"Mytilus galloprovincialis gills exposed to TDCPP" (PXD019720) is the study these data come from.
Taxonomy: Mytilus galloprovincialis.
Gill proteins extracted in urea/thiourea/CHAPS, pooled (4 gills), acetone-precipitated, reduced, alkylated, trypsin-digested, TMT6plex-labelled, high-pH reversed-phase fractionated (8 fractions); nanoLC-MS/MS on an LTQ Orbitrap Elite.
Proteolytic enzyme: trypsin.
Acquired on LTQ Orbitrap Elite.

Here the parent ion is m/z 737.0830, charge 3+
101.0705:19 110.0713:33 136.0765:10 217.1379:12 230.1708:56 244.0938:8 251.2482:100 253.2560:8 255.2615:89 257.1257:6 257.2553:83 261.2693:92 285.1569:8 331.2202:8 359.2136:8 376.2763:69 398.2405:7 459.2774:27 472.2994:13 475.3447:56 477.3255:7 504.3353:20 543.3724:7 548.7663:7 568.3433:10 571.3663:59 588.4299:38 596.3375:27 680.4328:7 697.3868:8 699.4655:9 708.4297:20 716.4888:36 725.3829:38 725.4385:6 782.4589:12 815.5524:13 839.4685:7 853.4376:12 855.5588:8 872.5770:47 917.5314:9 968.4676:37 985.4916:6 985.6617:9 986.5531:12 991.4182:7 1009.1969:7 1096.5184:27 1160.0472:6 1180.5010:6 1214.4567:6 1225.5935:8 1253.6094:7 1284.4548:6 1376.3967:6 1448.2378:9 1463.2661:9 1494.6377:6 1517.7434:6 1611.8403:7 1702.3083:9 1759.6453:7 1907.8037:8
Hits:
1. (tmt)-TQHEQDQQLGVQLVK(tmt) (99%)
Mods: a TMT 6/10/11-plex tag on the N-terminus and a TMT 6/10/11-plex tag on K15
Monoisotopic mass: 2208.2268 Da
Mass error: +0.2 ppm
Explained intensity: 46%
Cleavages seen: 14 of 14
Neutral mass: 2208.227 Da
Peak identities: y1 376.2763, y2 475.3447, y3 588.4299, y4 716.4888, y5 815.5524, y6 872.5770, y7 985.6617, b1 331.2202, b2 459.2774, b3 596.3375, b4 725.3829, b5 853.4376, b6 968.4676, b7 1096.5184, b7++ 548.7663, y4-NH3 699.4655, y6-NH3 855.5588, a3 568.3433, a4 697.3868, int. GVQ 285.1569, int. QLGV 398.2405, imm(Q) 101.0705, imm(H) 110.0713, cleaved tag 230.1708